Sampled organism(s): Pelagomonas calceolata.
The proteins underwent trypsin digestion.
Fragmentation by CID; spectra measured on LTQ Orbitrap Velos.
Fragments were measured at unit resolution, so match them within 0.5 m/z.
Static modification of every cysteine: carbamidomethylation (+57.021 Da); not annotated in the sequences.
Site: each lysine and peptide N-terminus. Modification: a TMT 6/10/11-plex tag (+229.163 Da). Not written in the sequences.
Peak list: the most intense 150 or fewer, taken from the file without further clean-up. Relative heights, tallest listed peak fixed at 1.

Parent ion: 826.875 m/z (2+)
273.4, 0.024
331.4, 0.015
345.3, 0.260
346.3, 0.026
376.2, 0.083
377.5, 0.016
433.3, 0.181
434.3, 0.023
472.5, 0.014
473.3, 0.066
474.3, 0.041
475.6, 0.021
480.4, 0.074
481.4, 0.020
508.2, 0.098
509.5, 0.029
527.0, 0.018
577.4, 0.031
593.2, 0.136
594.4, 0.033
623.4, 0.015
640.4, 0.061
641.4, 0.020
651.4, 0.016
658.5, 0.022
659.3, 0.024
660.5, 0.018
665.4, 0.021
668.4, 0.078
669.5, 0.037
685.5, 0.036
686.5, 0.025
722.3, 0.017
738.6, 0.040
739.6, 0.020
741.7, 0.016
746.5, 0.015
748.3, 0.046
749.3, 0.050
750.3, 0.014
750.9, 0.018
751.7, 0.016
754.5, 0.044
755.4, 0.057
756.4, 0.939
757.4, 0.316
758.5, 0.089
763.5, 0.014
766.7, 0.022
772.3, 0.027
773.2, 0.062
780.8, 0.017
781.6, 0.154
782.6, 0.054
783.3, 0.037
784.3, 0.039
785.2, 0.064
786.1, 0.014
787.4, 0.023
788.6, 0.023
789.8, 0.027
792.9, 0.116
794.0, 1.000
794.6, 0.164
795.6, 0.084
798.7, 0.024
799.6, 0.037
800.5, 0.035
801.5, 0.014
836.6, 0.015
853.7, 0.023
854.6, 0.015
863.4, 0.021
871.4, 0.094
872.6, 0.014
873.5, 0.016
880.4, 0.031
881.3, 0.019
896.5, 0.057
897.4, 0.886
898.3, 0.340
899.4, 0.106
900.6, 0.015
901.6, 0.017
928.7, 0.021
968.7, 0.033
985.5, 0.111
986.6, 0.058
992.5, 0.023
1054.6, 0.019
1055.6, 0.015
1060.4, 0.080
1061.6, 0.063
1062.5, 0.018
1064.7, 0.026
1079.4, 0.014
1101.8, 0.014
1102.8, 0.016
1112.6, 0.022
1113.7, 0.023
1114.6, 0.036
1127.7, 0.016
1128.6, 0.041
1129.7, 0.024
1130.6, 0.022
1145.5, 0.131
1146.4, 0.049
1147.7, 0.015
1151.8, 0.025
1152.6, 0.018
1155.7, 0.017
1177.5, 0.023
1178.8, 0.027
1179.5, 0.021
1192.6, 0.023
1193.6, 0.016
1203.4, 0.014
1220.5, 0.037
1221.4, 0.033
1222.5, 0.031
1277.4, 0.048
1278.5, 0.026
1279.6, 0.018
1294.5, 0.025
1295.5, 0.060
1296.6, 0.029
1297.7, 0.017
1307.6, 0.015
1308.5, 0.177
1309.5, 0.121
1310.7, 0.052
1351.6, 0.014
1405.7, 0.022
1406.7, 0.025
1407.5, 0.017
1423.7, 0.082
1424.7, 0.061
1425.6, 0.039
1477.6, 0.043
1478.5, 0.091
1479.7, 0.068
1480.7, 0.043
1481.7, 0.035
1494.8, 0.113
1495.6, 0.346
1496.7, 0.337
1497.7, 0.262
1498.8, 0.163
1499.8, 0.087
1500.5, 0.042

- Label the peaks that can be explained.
  - 345.3: b1
- 376.2: y1
- 433.3: y2
- 434.3: y2 isotope
- 508.2: b2
- 593.2: y3
- 594.4: y3 isotope
- 668.4: b3
- 669.5: b3 isotope
- 756.4: y4
- 757.4: y4 isotope
- 871.4: y5
- 872.6: y5 isotope
- 880.4: b5-NH3
- 881.3: b5-NH3 isotope
- 897.4: b5
- 898.3: b5 isotope
- 985.5: y6
- 986.6: y6 isotope
- 1060.4: b6
- 1061.6: b6 isotope
- 1145.5: y7
- 1146.4: y7 isotope
- 1220.5: b7
- 1221.4: b7 isotope
- 1277.4: b8
- 1278.5: b8 isotope
- 1308.5: y8
- 1309.5: y8 isotope

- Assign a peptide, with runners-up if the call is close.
  1. DYCNDYCGK - almost certain, 99%

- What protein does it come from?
  LNR domain-containing protein (PECAL_5P07830, A0A8J2SX39), residues 1110 to 1118.

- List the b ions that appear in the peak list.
  b1, b2, b3, b5, b6, b7 and b8.

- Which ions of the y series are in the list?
  y1, y2, y3, y4, y5, y6, y7 and y8.

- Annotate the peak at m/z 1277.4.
  The peak at m/z 1277.4 belongs to b8, i.e. the first 8 residues (DYCNDYCG), charge 1+.